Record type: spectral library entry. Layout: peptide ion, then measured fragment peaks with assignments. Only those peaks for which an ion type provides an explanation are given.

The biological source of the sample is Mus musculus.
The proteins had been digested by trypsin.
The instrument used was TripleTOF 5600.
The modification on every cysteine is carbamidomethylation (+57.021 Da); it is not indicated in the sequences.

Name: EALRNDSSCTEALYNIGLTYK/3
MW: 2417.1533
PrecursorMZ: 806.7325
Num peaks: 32
136.08 724 imm Y
173.09 284 a2
201.09 239 b2
284.20 430 int. IGL
285.15 430 int. NIG
292.16 264 y2-H2O
310.18 536 y2
348.19 205 int. ALY
411.23 475 y3
452.26 192 b4-H2O
581.33 712 y5
681.33 999 b6-H2O
694.41 491 y6
758.38 239 a7
768.36 373 b7-H2O
786.38 716 b7
808.46 382 y7
845.41 380 a8
855.39 670 b8-H2O
873.40 525 b8
971.50 239 y8
1005.44 430 a9
1015.43 204 b9-H2O
1033.44 252 b9
1084.62 313 y9
1116.47 322 b10-H2O
1134.48 430 b10
1155.65 374 y10
1263.52 192 b11
1284.70 191 y11
1334.56 428 b12
1447.62 156 b13
Estimated confidence: confident